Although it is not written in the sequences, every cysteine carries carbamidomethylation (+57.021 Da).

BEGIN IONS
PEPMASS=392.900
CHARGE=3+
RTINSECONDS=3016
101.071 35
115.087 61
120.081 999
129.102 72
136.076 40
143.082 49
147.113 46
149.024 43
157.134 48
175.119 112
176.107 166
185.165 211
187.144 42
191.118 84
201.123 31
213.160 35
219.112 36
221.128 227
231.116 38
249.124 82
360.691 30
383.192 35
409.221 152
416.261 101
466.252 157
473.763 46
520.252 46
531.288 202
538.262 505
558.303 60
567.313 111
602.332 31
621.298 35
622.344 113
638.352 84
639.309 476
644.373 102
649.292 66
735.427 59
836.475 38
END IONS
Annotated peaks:
mz,ion
101.071,imm. Q
175.119,y1
185.165,a2
213.160,b2
466.252,y4
473.763,y9-H2O++
622.344,y6
735.427,y7
836.475,y8
Plausible peptides: {"VIQTLGVGPHR": "near certain"}
Modifications: none | Elemental formula: C52H89N17O14 | Monoisotopic mass: 1175.6775 Da | Share of listed intensity explained: 16% | Residues whose order the peaks leave open: V1-I2, G6-V7, G8-H10

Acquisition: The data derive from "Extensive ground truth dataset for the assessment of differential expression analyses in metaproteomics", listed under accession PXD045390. The peptides come from proteins digested with trypsin. Spectra from Orbitrap Exploris 480, fragmentation method HCD.